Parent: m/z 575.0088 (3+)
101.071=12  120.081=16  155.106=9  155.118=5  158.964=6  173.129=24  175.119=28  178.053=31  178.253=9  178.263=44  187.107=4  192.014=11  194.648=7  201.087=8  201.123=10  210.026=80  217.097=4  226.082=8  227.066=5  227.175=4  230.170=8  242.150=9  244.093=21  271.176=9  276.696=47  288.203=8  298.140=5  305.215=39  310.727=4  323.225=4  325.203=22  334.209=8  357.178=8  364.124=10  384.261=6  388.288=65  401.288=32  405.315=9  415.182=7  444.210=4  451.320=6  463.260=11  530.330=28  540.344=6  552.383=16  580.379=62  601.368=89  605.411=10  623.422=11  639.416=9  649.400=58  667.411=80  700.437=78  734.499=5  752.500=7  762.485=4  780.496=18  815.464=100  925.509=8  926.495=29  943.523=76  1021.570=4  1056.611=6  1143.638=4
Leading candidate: K(tmtpro)FSLQDVAELLR, probability 0.98
Chemical formula: C72[13C]7H132N18[15N]2O22; Calculated monoisotopic mass: 1722.0001 Da; Mass error: +2.6 ppm; Intensity explained: 70%; Cleavages seen: 10 of 11; Source protein: NAD-dependent protein deacetylase sirtuin-3 (Sirt3, Q8R104); Residues: 57-68; Observed mass: 1722.005 Da
Peaks accounted for:
815.464 → y7
601.368 → y5
667.411 → b3
700.437 → y6
943.523 → y8
580.379 → b2
649.400 → b3-18
305.215 → intact tag
401.288 → y3
926.495 → y8-17
175.119 → y1
530.330 → y4
173.129 → int. SL-28
325.203 → b3-18^2
244.093 → int. QD
780.496 → b4
120.081 → F immonium
552.383 → a2
101.071 → Q immonium
463.260 → y8-18^2
201.123 → int. SL
639.416 → a3
271.176 → y2-17
242.150 → int. LQ
405.315 → a1
925.509 → y8-18
288.203 → y2
201.087 → int. AE
357.178 → int. LQD
334.209 → b3^2
752.500 → a4
415.182 → int. DVAE
384.261 → y3-17
1056.611 → y9
1143.638 → y10
444.210 → int. SLQD
762.485 → b4-18
227.175 → int. LL

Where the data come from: Organism: Mus musculus. Experimental condition: material: heart. Peptides were produced with trypsin as the protease. The instrument in this experiment was Orbitrap Fusion Lumos; ions were fragmented by HCD.